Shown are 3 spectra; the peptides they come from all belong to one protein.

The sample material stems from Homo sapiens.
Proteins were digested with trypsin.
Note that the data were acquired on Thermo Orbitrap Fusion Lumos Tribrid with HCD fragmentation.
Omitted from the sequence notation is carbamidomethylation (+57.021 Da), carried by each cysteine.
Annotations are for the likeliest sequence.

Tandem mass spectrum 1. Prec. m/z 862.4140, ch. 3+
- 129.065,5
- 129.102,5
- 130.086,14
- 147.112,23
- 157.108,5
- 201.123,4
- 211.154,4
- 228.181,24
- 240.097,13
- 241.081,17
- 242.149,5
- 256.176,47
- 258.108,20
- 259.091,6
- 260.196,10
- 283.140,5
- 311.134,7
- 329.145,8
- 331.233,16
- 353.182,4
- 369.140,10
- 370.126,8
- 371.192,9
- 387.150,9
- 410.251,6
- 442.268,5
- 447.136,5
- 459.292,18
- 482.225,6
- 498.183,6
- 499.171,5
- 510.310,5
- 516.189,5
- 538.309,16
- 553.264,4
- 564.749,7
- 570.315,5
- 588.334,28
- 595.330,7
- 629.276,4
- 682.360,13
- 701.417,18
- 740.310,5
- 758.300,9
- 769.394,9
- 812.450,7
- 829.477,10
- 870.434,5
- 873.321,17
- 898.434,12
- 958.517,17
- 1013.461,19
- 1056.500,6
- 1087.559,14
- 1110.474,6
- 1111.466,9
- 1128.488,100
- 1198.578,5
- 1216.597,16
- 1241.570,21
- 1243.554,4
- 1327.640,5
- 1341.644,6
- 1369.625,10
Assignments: 129.102 is y1-H2O | 130.086 is y1-NH3 | 147.112 is y1 | 228.181 is a2 | 240.097 is internal-QE-H2O | 241.081 is internal-EE-H2O | 242.149 is internal-LQ | 256.176 is b2 | 258.108 is internal-QE | 259.091 is internal-EE | 260.196 is y2 | 283.140 is internal-PGQ | 311.134 is internal-EQA-H2O | 329.145 is internal-EQA | 331.233 is y3 | 353.182 is internal-LQE-H2O | 369.140 is internal-QEE-H2O | 371.192 is internal-LQE | 387.150 is internal-QEE | 410.251 is b4 | 442.268 is y4-NH3 | 447.136 is internal-SEDD | 459.292 is y4 | 510.310 is a5 | 516.189 is internal-QEEE | 538.309 is b5 | 564.749 is b11^2 | 588.334 is y5 | 595.330 is b6 | 682.360 is b7 | 701.417 is y6 | 769.394 is b8 | 812.450 is y7-NH3 | 829.477 is y7 | 870.434 is a9 | 898.434 is b9 | 958.517 is y8 | 1013.461 is b10 | 1087.559 is y9 | 1110.474 is b11-H2O | 1111.466 is b11-NH3 | 1128.488 is b11 | 1216.597 is y10 | 1241.570 is b12 | 1327.640 is y11-NH3 | 1341.644 is a13 | 1369.625 is b13
Putative peptide: RVPGQGSSEDDLQEEEQIEQAIK (confidence 99%)

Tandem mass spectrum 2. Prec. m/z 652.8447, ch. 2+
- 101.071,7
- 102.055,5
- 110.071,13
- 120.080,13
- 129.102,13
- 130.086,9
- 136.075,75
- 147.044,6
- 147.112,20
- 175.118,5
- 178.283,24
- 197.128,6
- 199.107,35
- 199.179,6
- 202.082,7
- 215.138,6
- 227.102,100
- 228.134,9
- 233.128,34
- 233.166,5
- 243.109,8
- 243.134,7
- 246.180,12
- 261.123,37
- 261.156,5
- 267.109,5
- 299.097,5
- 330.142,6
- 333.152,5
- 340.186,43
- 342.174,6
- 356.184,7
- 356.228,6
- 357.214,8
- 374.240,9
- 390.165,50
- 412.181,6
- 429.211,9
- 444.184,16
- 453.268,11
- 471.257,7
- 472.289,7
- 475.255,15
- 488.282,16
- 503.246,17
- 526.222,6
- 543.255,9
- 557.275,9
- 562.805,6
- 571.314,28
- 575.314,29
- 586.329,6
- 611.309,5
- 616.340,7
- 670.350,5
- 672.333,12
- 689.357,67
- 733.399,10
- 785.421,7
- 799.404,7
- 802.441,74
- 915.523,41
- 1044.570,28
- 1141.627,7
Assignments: 101.071 is immonium Q | 102.055 is immonium E | 129.102 is y1-H2O | 130.086 is y1-NH3 | 136.075 is immonium Y | 147.112 is y1 | 199.107 is internal-PE-CO | 202.082 is internal-NS | 215.138 is internal-EI-CO | 227.102 is internal-PE | 228.134 is internal-IN | 233.128 is a2 | 243.109 is internal-NQ | 243.134 is internal-EI | 246.180 is y2 | 261.123 is b2 | 330.142 is internal-SNQ | 340.186 is internal-PEI | 342.174 is internal-NQV | 356.228 is y3-H2O | 357.214 is y3-NH3 | 374.240 is y3 | 390.165 is b3 | 429.211 is internal-INSN | 444.184 is internal-NSNQ | 453.268 is internal-PEII | 471.257 is y4-NH3 | 475.255 is a4 | 488.282 is y4 | 503.246 is b4 | 562.805 is y10-NH3^2 | 571.314 is y10^2 | 575.314 is y5 | 672.333 is y6-NH3 | 689.357 is y6 | 785.421 is y7-NH3 | 799.404 is b7-H2O | 802.441 is y7 | 915.523 is y8 | 1044.570 is y9 | 1141.627 is y10
Putative peptide: YPEIINSNQVK (confidence 99%)

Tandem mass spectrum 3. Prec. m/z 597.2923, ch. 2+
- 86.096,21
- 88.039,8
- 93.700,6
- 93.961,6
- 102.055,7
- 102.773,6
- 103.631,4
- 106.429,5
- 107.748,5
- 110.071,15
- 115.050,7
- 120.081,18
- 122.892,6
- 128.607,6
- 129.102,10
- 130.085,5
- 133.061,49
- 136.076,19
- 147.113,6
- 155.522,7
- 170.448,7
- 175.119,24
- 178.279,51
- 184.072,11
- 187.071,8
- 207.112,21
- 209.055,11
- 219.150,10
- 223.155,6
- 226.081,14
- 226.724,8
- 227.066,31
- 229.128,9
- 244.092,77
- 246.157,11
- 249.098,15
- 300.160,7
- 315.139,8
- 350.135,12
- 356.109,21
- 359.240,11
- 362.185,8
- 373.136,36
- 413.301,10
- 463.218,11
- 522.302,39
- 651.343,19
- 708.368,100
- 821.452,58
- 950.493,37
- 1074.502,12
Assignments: 86.096 is immonium L/I | 88.039 is a1 | 102.055 is immonium E | 136.076 is immonium Y | 175.119 is y1 | 187.071 is internal-GE | 226.081 is b2-H2O | 227.066 is b2-NH3 | 229.128 is y2-NH3 | 244.092 is b2 | 246.157 is y2 | 350.135 is internal-GEY | 356.109 is b3-NH3 | 359.240 is y3 | 373.136 is b3 | 463.218 is internal-LGEY | 522.302 is y4 | 651.343 is y5 | 708.368 is y6 | 821.452 is y7 | 950.493 is y8
Putative peptide: DQELGEYLAR (confidence 99%)

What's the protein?
Secretogranin-2 (SCG2, P13521).

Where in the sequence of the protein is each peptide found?
DQELGEYLAR (501-510), YPEIINSNQVK (515-525), RVPGQGSSEDDLQEEEQIEQAIK (526-548).

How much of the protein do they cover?
7% of the sequence (44 out of 617 residues).